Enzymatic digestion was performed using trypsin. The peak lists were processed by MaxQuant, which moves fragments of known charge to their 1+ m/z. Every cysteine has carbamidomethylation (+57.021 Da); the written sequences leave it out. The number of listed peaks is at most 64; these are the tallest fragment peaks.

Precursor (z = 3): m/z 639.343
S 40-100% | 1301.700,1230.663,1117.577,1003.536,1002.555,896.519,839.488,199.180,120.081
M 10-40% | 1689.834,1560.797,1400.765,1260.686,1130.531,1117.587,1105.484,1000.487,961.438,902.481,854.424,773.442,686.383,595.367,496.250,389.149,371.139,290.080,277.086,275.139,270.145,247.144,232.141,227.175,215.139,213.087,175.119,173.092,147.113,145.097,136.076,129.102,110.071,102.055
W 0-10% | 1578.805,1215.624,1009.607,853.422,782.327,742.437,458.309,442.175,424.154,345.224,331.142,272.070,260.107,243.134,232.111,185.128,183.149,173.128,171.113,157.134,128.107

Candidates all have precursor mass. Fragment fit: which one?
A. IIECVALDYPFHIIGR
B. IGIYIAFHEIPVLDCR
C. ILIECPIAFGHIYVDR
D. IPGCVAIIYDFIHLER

Candidate A, IIECVALDYPFHIIGR. Series b and y, matched ions: 15 for A, 2 for B, 3 for C and 1 for D.

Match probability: 99%
Peaks accounted for:
- immonium E, 102.055
- immonium H, 110.071
- immonium F, 120.081
- immonium Y, 136.076
- internal-AL-CO, 157.134
- internal-VA, 171.113
- y1, 175.119
- internal-AL, 185.128
- a2, 199.180
- internal-IE-CO, 215.139
- b2, 227.175
- internal-CV-CO, 232.111
- y2, 232.141
- internal-IE, 243.134
- internal-CV, 260.107
- internal-EC-H2O, 272.070
- internal-EC, 290.080
- internal-CVA, 331.142
- y3, 345.224
- internal-ECV-H2O, 371.139
- internal-ECV, 389.149
- y4, 458.309
- y5, 595.367
- y6, 742.437
- y7, 839.488
- y8, 1002.555
- y9, 1117.577
- y10, 1230.663
- y11, 1301.700
- y12, 1400.765
- y13, 1560.797
- y14, 1689.834